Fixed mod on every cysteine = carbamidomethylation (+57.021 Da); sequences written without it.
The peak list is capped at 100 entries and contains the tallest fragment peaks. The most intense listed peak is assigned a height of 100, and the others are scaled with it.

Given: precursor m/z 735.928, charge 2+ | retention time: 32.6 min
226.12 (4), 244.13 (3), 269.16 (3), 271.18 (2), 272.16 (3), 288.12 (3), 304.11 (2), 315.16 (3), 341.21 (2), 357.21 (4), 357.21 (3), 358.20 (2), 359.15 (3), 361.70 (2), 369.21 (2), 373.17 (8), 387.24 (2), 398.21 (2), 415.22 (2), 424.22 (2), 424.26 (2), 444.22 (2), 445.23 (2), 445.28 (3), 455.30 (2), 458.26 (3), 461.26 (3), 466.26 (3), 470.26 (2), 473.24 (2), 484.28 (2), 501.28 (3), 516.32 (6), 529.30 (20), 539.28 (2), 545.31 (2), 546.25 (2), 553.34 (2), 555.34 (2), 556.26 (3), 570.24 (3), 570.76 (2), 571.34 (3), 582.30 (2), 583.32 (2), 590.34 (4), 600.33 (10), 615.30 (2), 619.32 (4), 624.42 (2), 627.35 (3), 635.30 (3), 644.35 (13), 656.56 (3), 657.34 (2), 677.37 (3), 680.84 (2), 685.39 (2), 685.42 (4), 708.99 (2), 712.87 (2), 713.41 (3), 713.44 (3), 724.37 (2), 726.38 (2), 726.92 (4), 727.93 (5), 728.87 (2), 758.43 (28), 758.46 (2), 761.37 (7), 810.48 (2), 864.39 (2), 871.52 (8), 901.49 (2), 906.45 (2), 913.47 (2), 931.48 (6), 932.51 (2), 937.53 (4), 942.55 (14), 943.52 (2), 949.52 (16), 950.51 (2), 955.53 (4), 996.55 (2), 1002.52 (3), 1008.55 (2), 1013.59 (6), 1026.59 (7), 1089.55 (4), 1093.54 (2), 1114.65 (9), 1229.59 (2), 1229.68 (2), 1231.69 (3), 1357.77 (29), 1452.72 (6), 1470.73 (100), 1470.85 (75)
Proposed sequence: IKDTAALLEAQGLK
Confidence: near certain
Modifications: none
Matched intensity: 43%
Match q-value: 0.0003
Source protein: ferredoxin--NADP(+) reductase (CCNA_03314, A0A0H3CCT2)
Position in protein: 279-292
Peptide ends: one end was not made by the enzyme
Stretches of unproven order: L8-E9, Q11-K14
Assignments:
y4: 445.28
y5 +A: 516.32
y7 +LE: 758.43
y8 +L: 871.52
y9 +A: 942.55
y10 +A: 1013.59
y11 +T: 1114.65
y12 +D: 1229.68
y13 +K: 1357.77
b3 +IKD: 357.21
b4 +T: 458.26
b5 +A: 529.30
b6 +A: 600.33
b7 +L: 713.41
b9 +LE: 955.53
b10 +A: 1026.59
y6-H2O: 627.35
b9-H2O: 937.53
a7: 685.42
p-H2O++: 726.92
p: 1470.85
internal DTA: 288.12

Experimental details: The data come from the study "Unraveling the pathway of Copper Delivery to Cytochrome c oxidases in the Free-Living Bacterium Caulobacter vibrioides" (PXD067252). The sample originates from Caulobacter vibrioides NA1000. The sample: strain: NA1000; material: whole cells. For digestion, trypsin was used. Data acquired on timsTOF Pro.